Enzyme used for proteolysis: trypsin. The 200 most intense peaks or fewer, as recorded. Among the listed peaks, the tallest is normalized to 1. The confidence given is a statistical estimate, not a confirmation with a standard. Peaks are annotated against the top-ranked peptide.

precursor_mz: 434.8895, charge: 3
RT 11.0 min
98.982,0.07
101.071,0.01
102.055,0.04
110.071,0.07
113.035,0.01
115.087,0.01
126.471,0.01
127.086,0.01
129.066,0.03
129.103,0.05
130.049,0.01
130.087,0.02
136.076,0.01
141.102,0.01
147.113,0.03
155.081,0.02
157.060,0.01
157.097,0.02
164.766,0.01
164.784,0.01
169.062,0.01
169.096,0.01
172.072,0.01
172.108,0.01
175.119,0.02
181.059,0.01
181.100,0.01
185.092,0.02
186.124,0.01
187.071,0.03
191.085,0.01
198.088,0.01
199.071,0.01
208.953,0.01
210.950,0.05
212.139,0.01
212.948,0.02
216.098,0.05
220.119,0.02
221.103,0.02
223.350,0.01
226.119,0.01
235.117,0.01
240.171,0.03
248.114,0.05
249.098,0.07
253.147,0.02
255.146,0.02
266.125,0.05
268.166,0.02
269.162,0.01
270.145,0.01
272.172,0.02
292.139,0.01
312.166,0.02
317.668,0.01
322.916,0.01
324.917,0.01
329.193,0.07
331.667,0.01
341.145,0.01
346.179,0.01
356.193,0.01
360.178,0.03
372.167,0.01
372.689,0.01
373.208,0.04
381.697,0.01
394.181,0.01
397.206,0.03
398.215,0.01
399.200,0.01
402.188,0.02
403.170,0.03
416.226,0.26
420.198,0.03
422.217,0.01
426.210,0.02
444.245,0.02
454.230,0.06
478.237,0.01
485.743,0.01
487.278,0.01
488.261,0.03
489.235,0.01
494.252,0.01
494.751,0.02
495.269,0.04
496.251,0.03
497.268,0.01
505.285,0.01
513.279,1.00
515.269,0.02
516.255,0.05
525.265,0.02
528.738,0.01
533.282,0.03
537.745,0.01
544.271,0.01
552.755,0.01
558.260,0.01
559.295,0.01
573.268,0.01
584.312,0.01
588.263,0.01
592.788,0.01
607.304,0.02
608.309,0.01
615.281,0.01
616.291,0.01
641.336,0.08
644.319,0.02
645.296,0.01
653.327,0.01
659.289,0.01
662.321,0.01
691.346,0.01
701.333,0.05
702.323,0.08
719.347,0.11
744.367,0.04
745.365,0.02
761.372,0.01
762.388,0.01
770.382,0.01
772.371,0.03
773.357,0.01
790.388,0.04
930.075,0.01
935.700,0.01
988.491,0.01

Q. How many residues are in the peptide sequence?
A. 13 residues.

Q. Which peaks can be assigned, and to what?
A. 513.279 y(5), 416.226 y(4), 719.347 b(7), 641.336 y(7), 702.323 b(7)-NH3, 110.071 imm(H), 249.098 b(2)-NH3, 329.193 y(3), 454.230 int PGIEG, 248.114 b(2)-H2O, 516.255 b(11)^2, 701.333 b(7)-H2O, 266.125 b(2), 495.269 y(5)-H2O, 790.388 b(8), 102.055 imm(E), 533.282 b(5), 397.206 int PGIE, 403.170 b(4)-NH3, 187.071 int EG, 496.251 y(5)-NH3, 129.066 int GA, 772.371 b(8)-H2O, 420.198 b(4), 360.178 b(7)^2, 157.097 int PS-CO, 525.265 int PGIEGA, 515.269 b(5)-H2O, 268.166 int PGI, 155.081 int PG, 255.146 y(2)-NH3, 175.119 y(1), 312.166 y(3)-NH3, 644.319 b(6)-H2O, 185.092 int PS, 272.172 y(2), 402.188 b(4)-H2O, 645.296 b(6)-NH3, 770.382 y(8), 762.388 a(8), 773.357 b(8)-NH3, 662.321 b(6), 226.119 int GAP, 169.096 int AP, 292.139 int HPG, 101.071 a(1), 584.312 y(6), 331.667 b(6)^2, 399.200 y(4)-NH3, 141.102 int AP-CO, 169.062 int EG-H2O, 235.117 int HP, 127.086 int PG-CO, 398.215 y(4)-H2O

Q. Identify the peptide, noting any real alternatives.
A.
  QHPGIEGAPSGPR - high

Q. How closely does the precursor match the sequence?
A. With a calculated m/z of 434.8898, the error comes to -0.7 ppm.

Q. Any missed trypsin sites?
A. Missed sites: 0.